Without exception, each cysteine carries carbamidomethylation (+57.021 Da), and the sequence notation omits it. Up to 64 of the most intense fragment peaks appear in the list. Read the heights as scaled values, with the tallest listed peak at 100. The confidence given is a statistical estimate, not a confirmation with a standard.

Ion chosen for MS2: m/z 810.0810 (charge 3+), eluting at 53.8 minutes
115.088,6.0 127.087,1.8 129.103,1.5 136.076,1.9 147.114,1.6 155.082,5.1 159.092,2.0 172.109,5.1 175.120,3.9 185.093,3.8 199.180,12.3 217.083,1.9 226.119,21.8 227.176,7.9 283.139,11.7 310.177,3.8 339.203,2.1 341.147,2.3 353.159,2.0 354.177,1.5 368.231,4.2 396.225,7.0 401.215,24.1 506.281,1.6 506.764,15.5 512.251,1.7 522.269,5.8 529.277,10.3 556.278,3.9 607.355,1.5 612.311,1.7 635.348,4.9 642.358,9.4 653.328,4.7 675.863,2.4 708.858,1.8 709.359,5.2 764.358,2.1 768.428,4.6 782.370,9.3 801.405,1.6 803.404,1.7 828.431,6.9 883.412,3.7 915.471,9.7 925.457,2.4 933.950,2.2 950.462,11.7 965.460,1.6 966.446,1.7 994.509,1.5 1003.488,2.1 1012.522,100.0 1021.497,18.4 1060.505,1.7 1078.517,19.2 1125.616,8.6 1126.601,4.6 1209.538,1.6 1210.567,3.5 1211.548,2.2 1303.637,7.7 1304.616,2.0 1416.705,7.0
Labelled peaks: a2 (127.087) | b2 (155.082) | imm W (159.092) | y1 (175.120) | internal PS (185.093) | b3 (226.119) | b4 (283.139) | internal PQL (339.203) | internal AGPQ (354.177) | a5 (368.231) | b5 (396.225) | y3 (401.215) | y8++ (506.764) | y4-NH3 (512.251) | internal PAAGPQ (522.269) | y4 (529.277) | internal PSWLQ (612.311) | y5 (642.358) | b8 (653.328) | y11++ (675.863) | b9-H2O (764.358) | b9 (782.370) | y6 (828.431) | y7 (915.471) | b11 (950.462) | y8-H2O (994.509) | b12-H2O (1003.488) | y8 (1012.522) | b12 (1021.497) | b13-H2O (1060.505) | b13 (1078.517) | y9 (1125.616) | b15 (1303.637) | b16 (1416.705)
Interpretation: GPAGLGAEEPAAGPQLPSWLQPER
Certainty: 99%
Modified residues: none | Chemical formula: C108H166N30O34 | Monoisotopic mass: 2427.2183 Da | Precursor mass error: +1.2 ppm | Protein: Protein Mis18-beta (OIP5, O43482) | Position in protein: 51-74 | Organism: Homo sapiens | Precursor neutral mass: 2427.221 Da

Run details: Taxon: Homo sapiens. Precursors were fragmented using HCD.